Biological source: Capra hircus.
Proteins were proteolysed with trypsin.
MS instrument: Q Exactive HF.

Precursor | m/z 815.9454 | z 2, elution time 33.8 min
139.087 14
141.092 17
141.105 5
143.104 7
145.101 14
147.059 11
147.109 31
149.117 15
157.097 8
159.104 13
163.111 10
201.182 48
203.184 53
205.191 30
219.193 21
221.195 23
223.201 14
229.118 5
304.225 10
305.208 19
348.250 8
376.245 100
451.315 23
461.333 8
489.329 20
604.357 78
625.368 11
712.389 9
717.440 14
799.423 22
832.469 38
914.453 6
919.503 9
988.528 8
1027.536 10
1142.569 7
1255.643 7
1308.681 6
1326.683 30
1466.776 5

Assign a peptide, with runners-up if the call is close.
{"[+304.2054]-ALDLDSSC[+71.0371]K[+304.2054]": "fairly confident"}

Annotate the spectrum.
{"229.12": "internal LD", "305.21": "intact tag", "348.25": "a1", "376.25": "b1", "451.32": "y1", "461.33": "a2", "489.33": "b2", "604.36": "b3", "625.37": "y2", "712.39": "y3", "717.44": "b4", "799.42": "y4", "832.47": "b5", "914.45": "y5", "919.50": "b6", "988.53": "b7-H2O", "1027.54": "y6", "1142.57": "y7", "1255.64": "y8"}

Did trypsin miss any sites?
No missed sites.

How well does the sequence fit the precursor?
Error in ppm: -5.8 (calculated m/z 815.9501).